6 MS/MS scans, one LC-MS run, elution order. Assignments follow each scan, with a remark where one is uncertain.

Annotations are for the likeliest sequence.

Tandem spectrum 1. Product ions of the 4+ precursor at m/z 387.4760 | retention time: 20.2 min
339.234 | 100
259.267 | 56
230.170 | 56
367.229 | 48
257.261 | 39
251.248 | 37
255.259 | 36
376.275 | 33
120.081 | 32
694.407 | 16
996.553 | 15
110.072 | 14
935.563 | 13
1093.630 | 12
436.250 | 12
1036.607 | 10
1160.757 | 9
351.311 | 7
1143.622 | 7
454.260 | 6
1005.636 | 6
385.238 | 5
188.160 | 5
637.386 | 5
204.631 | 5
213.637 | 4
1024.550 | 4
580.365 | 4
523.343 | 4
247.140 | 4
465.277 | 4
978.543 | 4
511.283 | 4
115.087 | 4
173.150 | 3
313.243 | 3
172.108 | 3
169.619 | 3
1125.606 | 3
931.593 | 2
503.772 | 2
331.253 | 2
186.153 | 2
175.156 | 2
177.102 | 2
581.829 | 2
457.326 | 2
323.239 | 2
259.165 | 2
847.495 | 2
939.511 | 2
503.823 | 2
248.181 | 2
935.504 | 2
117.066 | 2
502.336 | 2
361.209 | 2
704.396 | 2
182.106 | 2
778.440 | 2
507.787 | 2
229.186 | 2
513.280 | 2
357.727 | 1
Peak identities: none
Likeliest peptide: unknown
Measured neutral mass: 1545.875 Da

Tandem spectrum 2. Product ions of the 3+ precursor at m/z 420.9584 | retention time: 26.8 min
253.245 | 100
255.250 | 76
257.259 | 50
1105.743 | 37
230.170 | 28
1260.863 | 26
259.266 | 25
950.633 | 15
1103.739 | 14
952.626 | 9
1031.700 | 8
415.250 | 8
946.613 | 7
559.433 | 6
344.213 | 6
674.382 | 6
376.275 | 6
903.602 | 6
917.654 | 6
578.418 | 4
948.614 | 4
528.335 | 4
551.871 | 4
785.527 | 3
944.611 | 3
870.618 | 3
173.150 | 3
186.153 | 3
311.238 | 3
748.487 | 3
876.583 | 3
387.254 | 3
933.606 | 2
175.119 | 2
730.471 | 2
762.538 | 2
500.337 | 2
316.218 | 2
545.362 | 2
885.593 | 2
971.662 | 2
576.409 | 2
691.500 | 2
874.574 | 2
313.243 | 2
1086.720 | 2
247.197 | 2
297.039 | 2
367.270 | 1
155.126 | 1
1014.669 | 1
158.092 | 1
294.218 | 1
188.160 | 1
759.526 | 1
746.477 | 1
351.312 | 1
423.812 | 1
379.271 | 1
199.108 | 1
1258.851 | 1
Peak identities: none
Likeliest peptide: no confident match
Measured neutral mass: 1259.853 Da

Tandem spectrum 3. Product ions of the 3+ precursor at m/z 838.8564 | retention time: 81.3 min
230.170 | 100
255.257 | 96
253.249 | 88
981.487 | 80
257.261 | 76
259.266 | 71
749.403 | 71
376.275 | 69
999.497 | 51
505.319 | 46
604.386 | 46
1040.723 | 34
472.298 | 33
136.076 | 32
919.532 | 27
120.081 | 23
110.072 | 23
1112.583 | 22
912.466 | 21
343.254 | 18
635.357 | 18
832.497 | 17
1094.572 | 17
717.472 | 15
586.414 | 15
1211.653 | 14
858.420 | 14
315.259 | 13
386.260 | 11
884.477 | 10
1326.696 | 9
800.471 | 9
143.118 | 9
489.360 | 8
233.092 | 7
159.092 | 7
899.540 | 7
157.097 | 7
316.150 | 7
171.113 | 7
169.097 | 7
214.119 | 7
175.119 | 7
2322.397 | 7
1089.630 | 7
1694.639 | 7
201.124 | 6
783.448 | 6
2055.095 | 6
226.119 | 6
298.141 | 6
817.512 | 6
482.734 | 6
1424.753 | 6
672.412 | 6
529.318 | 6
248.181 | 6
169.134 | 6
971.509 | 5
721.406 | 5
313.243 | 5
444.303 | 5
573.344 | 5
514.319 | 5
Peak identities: y1+ at 376.275, y2+ at 489.360, y3+ at 586.414, y5+ at 1040.723, b1+ at 343.254, b2+ at 444.303, b3+ at 573.344, b4+ at 672.412, b6+ at 800.471, b7+ at 899.540, a1+ at 315.259, imm F at 120.081, tag ion at 230.170
Likeliest peptide: [+229.1629]-ITEVAGVVLTFDPK[+229.1629]PIK[+229.1629]
Match confidence: very strong
Formula: C110[13C]12H203N22[15N]3O30
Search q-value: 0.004
Measured neutral mass: 2513.547 Da
Probable second peptide in the scan: [+229.1629]-LEYNYSIVGGVGISDIVEK[+229.1629] (3+), giving b2+ at 472.298, y2+ at 505.319, y3+ at 604.386, b3+ at 635.357, y4+ at 717.472, b4+ at 749.403, y5+ at 832.497, b5+ at 912.466, y6+ at 919.532, b6+ at 999.497, y8+ at 1089.630, b7+ at 1112.583, b8+ at 1211.653, b11+ at 1424.753

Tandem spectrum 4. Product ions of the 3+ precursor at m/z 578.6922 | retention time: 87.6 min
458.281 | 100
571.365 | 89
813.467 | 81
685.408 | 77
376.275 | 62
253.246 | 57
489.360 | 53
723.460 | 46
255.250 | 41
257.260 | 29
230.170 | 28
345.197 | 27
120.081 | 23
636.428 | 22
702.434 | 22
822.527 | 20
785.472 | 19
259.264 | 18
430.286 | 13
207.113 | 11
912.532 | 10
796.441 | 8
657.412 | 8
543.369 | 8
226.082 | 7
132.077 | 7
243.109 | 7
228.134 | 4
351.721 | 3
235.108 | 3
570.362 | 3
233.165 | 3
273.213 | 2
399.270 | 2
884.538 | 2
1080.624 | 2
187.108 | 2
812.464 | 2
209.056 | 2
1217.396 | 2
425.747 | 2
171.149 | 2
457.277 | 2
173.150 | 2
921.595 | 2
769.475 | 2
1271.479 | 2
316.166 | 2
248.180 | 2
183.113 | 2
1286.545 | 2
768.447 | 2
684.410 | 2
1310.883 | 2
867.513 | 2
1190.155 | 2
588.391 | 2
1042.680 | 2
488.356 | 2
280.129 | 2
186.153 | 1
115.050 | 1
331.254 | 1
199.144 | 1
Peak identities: none
Likeliest peptide: no reliable match
Measured neutral mass: 1733.055 Da

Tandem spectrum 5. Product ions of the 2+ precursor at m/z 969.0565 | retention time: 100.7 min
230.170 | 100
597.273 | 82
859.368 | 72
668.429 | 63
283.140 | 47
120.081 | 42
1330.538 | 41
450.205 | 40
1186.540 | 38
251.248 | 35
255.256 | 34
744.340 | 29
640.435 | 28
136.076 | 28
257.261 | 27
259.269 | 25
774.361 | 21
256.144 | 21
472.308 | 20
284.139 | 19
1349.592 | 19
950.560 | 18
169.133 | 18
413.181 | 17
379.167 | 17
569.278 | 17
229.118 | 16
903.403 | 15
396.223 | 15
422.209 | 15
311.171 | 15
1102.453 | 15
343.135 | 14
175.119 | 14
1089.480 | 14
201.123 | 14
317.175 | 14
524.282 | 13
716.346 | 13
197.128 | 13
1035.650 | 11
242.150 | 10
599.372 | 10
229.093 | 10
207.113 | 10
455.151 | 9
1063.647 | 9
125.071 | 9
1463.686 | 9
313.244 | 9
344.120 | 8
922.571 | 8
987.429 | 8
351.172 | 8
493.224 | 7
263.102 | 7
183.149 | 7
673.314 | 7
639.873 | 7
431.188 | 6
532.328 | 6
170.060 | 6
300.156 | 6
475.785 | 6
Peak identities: none
Likeliest peptide: no reliable match
Measured neutral mass: 1936.098 Da

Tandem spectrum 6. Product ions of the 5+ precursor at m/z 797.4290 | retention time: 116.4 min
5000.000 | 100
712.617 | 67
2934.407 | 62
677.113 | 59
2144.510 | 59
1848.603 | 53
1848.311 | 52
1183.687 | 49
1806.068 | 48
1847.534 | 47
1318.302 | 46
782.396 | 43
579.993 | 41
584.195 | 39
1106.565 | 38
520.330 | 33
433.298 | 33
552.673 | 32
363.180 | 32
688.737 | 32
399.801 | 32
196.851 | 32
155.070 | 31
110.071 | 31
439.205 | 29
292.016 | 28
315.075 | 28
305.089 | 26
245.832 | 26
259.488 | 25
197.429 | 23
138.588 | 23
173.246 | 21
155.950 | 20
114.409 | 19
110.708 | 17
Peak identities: none
Likeliest peptide: none found
Measured neutral mass: 3982.109 Da

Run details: The material is from Lathyrus oleraceus subsp. oleraceus. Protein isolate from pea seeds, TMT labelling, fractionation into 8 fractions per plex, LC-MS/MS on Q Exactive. Conditions of this sample: material: seed protein isolate. Cleavage enzyme: trypsin. Instrument for these spectra: Q Exactive.